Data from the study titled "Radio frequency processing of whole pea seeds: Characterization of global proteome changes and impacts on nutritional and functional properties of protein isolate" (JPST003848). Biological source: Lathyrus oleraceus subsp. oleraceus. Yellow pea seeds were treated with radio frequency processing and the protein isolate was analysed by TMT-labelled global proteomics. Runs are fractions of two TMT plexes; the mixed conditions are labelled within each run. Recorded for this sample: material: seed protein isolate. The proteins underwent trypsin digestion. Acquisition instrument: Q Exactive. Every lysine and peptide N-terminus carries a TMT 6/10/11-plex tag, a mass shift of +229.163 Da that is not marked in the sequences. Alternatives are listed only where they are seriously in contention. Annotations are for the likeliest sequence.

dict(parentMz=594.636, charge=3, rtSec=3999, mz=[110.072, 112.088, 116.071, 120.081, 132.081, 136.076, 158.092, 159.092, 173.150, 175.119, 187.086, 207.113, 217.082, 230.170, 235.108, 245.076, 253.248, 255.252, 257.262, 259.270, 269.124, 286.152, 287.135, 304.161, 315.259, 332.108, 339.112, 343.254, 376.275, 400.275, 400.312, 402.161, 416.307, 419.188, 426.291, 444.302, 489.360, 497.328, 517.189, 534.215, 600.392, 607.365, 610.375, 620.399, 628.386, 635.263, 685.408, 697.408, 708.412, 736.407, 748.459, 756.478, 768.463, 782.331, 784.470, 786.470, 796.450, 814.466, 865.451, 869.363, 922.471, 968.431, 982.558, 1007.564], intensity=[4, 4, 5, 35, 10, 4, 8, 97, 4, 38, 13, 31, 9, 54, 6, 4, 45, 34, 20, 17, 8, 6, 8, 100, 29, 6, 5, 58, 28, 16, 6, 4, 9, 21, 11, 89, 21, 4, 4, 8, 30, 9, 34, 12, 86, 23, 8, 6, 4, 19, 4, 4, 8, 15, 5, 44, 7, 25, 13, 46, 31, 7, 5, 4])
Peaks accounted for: 112.088: imm R-NH3 | 120.081: imm F | 158.092: y1-NH3+ | 159.092: imm W | 175.119: y1+ | 207.113: SF-CO internal | 217.082: TD internal | 230.170: whole tag | 235.108: SF internal | 245.076: DE internal | 286.152: y2-H2O+ | 287.135: y2-NH3+ | 304.161: y2+ | 315.259: a1+ | 332.108: TDD internal | 343.254: b1+ | 402.161: y3-NH3+ | 416.307: a2+ | 419.188: y3+ | 426.291: b2-H2O+ | 444.302: b2+ | 517.189: y4-NH3+ | 534.215: y4+ | 600.392: a4+ | 610.375: b4-H2O+ | 628.386: b4+ | 635.263: y5+ | 782.331: y6+ | 786.470: a5+ | 796.450: b5-H2O+ | 814.466: b5+ | 869.363: y7+ | 968.431: y8+ | 982.558: b7-H2O+
Candidate: ITPSWVSFTDDER [0.99]
Mods: only the fixed ones | Chemical formula: C77[13C]4H121N18[15N]O26 | Explained intensity: 72% | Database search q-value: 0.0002 | From protein: Luminal-binding protein 4 (KIW84_070677, A0A9D4ZUW7) | Organism: Pisum sativum | Measured neutral mass: 1780.886 Da
Probable co-eluting peptide: LTYEEGIQMLK [z=3] - 376.275: y1+ | 489.360: y2+ | 607.365: b3+ | 620.399: y3+ | 736.407: b4+ | 748.459: y4+ | 865.451: b5+ | 922.471: b6+